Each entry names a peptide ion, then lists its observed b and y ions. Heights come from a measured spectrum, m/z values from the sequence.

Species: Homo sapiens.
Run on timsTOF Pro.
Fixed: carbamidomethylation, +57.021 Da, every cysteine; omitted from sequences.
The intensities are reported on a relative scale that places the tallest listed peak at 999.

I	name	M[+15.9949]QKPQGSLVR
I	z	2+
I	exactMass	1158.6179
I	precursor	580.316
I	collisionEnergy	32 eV
Product m/z, intensity, label
276.10, 507, b2+
531.32, 342, y5+
659.38, 326, y6+
686.33, 316, b6+
756.44, 999, y7+
884.53, 466, y8+
985.51, 259, b9+

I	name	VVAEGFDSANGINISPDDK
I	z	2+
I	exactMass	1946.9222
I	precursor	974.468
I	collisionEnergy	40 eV
Product m/z, intensity, label
456.25, 745, b5+
474.22, 639, y4+
561.25, 843, y5+
603.31, 475, b6+
674.34, 426, y6+
718.34, 491, b7+
788.38, 999, y7+
805.37, 925, b8+
876.41, 565, b9+
901.46, 622, y8+
958.48, 688, y9+
1072.53, 581, y10+
1143.56, 393, y11+
1160.56, 426, b12+
1230.60, 483, y12+
1274.60, 581, b13+
1345.62, 573, y13+
1387.69, 467, b14+
1474.72, 639, b15+
1549.71, 925, y15+

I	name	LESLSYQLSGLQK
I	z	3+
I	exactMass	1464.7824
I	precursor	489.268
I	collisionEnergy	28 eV
Product m/z, intensity, label
330.17, 806, b3+
388.26, 669, y3+
445.28, 651, y4+
512.28, 999, y9++
530.28, 760, b5+
532.31, 715, y5+
645.39, 568, y6+
693.35, 715, b6+
773.45, 724, y7+
1023.55, 403, y9+

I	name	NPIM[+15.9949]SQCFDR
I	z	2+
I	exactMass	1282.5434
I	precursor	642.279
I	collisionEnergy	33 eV
Product m/z, intensity, label
325.19, 702, b3+
437.21, 945, y3+
472.22, 999, b4+
559.25, 774, b5+
597.24, 810, y4+
725.30, 702, y5+
812.34, 522, y6+
959.37, 729, y7+
1072.46, 369, y8+

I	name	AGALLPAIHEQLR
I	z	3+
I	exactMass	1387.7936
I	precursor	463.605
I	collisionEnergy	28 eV
Product m/z, intensity, label
288.20, 516, y2+
341.69, 620, y5++
398.23, 701, y6++
416.26, 691, y3+
433.75, 298, y7++
482.27, 885, y8++
538.81, 379, y9++
545.30, 999, y4+
595.36, 308, y10++
682.36, 772, y5+
795.45, 710, y6+
866.48, 800, y7+
963.54, 696, y8+
1076.62, 156, y9+

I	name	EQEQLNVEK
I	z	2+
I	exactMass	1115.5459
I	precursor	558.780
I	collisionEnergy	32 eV
Product m/z, intensity, label
375.22, 733, y3+
489.27, 999, y4+
602.35, 467, y5+
628.29, 697, b5+
730.41, 424, y6+
859.45, 618, y7+

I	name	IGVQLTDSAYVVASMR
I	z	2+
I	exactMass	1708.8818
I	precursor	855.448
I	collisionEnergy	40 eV
Product m/z, intensity, label
393.19, 755, y3+
398.24, 598, b4+
511.32, 999, b5+
563.30, 535, y5+
612.37, 566, b6+
727.40, 511, b7+
814.43, 488, b8+
825.43, 606, y7+
983.50, 79, y9+
1048.53, 629, b10+
1098.52, 503, y10+
1147.60, 724, b11+
1199.57, 724, y11+
1312.66, 71, y12+
1317.70, 488, b13+
1596.81, 503, y15+

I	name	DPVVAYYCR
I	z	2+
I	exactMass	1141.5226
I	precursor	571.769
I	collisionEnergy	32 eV
Product m/z, intensity, label
312.16, 242, b3+
482.26, 602, b5+
498.21, 345, y3+
661.28, 530, y4+
732.31, 520, y5+
831.38, 829, y6+
930.45, 999, y7+
968.42, 170, b8+

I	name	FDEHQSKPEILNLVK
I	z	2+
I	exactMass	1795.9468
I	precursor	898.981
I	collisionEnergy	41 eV
Product m/z, intensity, label
263.10, 926, b2+
473.31, 548, y4+
529.20, 475, b4+
586.39, 637, y5+
657.26, 926, b5+
744.29, 999, b6+
872.39, 741, b7+
925.57, 596, y8+
1053.67, 790, y9+
1098.49, 322, b9+
1140.70, 314, y10+
1211.57, 201, b10+
1405.82, 580, y12+
1438.70, 193, b12+

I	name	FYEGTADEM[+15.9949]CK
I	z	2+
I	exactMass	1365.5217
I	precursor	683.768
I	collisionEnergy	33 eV
Product m/z, intensity, label
307.14, 999, y2+
454.18, 612, y3+
583.22, 577, y4+
698.25, 353, y5+
769.29, 86, y6+
927.35, 896, y8+
1056.40, 568, y9+

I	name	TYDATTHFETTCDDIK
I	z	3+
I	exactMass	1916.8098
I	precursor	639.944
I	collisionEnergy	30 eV
Product m/z, intensity, label
265.12, 259, b2+
375.22, 491, y3+
380.15, 277, b3+
451.18, 270, b4+
490.25, 186, y4+
633.28, 516, y10++
634.78, 203, b11++
683.80, 264, y11++
734.32, 305, y12++
751.33, 219, y6+
769.84, 379, y13++
827.36, 999, y14++
852.38, 153, y7+
908.89, 234, y15++
981.42, 170, y8+
1066.45, 137, b9+
1128.49, 165, y9+
1265.55, 168, y10+
1366.59, 160, y11+

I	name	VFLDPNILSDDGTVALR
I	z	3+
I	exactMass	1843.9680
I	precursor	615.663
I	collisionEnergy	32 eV
Product m/z, intensity, label
360.23, 459, b3+
458.31, 561, y4+
475.26, 761, b4+
559.36, 59, y5+
616.38, 999, y6+
686.35, 519, b6+
731.40, 626, y7+
799.43, 292, b7+
846.43, 313, y8+
933.46, 356, y9+
1046.55, 254, y10+